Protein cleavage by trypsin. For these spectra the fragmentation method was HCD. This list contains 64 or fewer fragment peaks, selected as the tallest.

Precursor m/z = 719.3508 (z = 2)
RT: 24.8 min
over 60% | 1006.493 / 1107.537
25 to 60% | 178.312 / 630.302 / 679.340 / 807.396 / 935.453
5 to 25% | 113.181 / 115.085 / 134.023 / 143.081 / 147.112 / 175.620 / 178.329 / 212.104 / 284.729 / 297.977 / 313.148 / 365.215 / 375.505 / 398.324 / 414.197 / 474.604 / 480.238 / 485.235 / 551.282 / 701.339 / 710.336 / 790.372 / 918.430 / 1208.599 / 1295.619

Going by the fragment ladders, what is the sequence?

The neutral mass of the precursor (m/z 719.3508, 2+) is 1436.687 Da.

y series, reading in from the C-terminus, initial value water plus a proton (19.018):
y1 147.112: +128.094 = K
y3 365.215: +218.103 = perhaps A + F (order unknown)
y4 480.238: +115.023 = D
y5 551.282: +71.044 = A
y6 679.340: +128.058 = Q
y7 807.396: +128.056 = Q
y8 935.453: +128.057 = Q
y9 1006.493: +71.040 = A
y10 1107.537: +101.044 = T
y11 1208.599: +101.062 = T
y12 1295.619: +87.020 = S
Interval from the last y ion to the full peptide (MH+): 142.08 = a mass that would fit A + A

Sequence with mass gaps: <gap 142.08>STTAQQQAD<gap 218.103>K.

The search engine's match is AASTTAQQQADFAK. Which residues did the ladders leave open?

142.08 Da is AA, whose residues add up to 142.074.
218.103 Da is FA, whose residues add up to 218.106.
Its calculated mass is 1436.690 Da, and the precursor gives 1436.687.

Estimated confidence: 99%
Fragment matches:
* 147.11 = y1+
* 365.22 = y3+
* 480.24 = y4+
* 551.28 = y5+
* 679.34 = y6+
* 807.40 = y7+
* 935.45 = y8+
* 1006.49 = y9+
* 1107.54 = y10+
* 1208.60 = y11+
* 1295.62 = y12+
* 143.08 = b2+
* 790.37 = y7-NH3+
* 918.43 = y8-NH3+
* 212.10 = b3-H2O+
* 313.15 = b4-H2O+
* 414.20 = b5-H2O+
* 485.24 = b6-H2O+
* 115.09 = a2+
* 710.34 = precursor-H2O++